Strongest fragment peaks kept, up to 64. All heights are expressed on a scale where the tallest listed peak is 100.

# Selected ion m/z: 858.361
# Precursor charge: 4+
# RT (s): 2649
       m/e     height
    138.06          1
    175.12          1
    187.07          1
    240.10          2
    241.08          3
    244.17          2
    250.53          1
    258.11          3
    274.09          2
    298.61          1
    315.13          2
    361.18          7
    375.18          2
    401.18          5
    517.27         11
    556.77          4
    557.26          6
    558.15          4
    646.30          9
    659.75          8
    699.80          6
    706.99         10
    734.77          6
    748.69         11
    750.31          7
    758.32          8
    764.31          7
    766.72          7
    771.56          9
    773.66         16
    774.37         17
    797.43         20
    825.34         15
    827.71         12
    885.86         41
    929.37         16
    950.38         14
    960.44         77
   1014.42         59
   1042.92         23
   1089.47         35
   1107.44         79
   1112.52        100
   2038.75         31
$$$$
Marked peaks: y1 +R (175.12), y3 +GE (361.18), y5 +GV (517.27), y6 +E (646.30), y7 +Q (774.37), y9 +GE (960.44), y10 +E (1089.47), b3 +ERD (401.18), b12(2+) (699.80), b13(2+) +E (764.31), b16(2+) +GGE (885.86), b18(2+) +QE (1014.42), b19(2+) +G (1042.92), b20(2+) +E (1107.44), y14-17(2+) (758.32), int EG (187.07), int EQ-18 (240.10), int EQ (258.11), int QEG (315.13)
What it could be:
1. ERDPEGEDGREQEGGEQEGEQEGEQEGVGER (90%)
PTMs: none; Explained intensity: 56%; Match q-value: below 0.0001; Protein match: Uncharacterized protein (TGRH88_075260, A0A7J6K2L4); Location: 1359-1389

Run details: Organisms in this study: Homo sapiens and Toxoplasma gondii RH. The sample: strain: RH AP2XII-1 mAID / AP2XI-2 mAID; material: infected human foreskin fibroblast cells; genotype: AP2XII-1 and AP2XI-2 conditional double knockdown (auxin-inducible degron); treatment: indole-3-acetic acid (AP2 depletion); time: 48 h; medium: DMEM with 10% fetal bovine serum. enzyme=trypsin. Instrument for these spectra: Q Exactive HF.